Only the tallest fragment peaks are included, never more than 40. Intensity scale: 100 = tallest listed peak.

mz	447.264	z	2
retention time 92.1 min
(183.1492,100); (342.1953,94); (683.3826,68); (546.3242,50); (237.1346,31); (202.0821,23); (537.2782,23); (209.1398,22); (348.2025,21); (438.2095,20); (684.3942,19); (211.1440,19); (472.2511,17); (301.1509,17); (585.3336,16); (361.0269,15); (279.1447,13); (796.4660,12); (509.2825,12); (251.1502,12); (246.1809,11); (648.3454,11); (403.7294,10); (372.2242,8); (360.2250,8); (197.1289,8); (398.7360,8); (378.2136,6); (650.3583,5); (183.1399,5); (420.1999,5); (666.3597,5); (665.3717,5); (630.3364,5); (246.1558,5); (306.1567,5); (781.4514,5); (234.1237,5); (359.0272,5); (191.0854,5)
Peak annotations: 246.1809 = y2 +VK | 360.2250 = y3 +N | 546.3242 = y5 +VS | 683.3826 = y6 +H | 342.1953 = y6^2 | 796.4660 = y7 +I | 398.7360 = y7^2 | 211.1440 = b2 +PI | 348.2025 = b3 +H | 648.3454 = b6 +VSN | 665.3717 = y6-18 | 666.3597 = y6-17 | 630.3364 = b6-18 | 183.1492 = a2 | 202.0821 = SN internal | 209.1398 = HV-28 internal | 237.1346 = HV internal | 251.1502 = IH internal | 301.1509 = VSN internal | 438.2095 = HVSN internal
Call: PIHVSNVK
Conf.: near certain, 98%
Modified residues: none; Formula: C40H68N12O11; Monoisotopic mass: 892.5131 Da; Intensity explained: 74%; Cleavages seen: 5 of 7; Protein's organism: Chlorobaculum tepidum; Measured neutral mass: 892.513 Da; Peptide ends: one end was not made by the enzyme

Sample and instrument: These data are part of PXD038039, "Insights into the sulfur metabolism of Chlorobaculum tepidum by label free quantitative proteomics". This one is from Chlorobaculum tepidum TLS. Enzymatic digestion was performed using trypsin. Precursors were fragmented using HCD.